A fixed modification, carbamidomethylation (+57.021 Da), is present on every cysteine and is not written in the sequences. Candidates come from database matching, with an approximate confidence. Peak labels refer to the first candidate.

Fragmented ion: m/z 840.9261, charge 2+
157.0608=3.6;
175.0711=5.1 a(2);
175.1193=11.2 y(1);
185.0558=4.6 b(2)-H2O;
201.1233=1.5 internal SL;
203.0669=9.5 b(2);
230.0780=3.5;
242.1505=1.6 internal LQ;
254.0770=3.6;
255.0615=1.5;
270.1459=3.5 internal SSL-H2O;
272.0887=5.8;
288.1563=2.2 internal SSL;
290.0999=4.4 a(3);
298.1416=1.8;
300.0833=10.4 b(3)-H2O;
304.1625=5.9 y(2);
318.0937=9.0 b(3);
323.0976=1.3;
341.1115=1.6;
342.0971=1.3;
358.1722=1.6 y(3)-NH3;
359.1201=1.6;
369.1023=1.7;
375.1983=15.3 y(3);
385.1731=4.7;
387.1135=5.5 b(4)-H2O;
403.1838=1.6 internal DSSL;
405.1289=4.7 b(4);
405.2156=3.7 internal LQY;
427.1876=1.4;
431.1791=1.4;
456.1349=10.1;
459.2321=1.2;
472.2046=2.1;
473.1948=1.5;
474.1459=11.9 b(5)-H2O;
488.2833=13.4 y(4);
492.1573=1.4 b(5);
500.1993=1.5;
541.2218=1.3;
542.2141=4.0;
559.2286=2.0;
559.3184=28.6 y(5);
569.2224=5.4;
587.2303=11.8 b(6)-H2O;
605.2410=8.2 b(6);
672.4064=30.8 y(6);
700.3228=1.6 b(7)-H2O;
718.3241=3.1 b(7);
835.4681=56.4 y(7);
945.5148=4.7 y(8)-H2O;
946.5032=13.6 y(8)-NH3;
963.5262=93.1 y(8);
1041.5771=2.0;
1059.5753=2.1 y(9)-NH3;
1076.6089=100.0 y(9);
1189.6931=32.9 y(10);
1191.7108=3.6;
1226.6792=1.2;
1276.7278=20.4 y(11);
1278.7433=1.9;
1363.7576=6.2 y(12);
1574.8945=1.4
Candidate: DSDSSLLQYLALAER 0.99
Mass error: +0.6 ppm
Bond coverage: 13 of 14
Source protein: Protein sel-1 homolog 1 isoform X1 (LOC113504919, A0A7E5WR41)
Protein positions: 543-557
Taxon: Trichoplusia ni

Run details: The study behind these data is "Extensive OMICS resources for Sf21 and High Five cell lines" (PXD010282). The study covers Spodoptera frugiperda and Trichoplusia ni. Experimental condition: strain: High Five; material: cells; extract: tryptic peptides, high pH reversed-phase prefractionated; method: MaxQuant Andromeda peak list, HCD FTMS. Protein cleavage by trypsin. These are deconvoluted peaks, so an ion of higher charge, the precursor included, can appear at its 1+ m/z.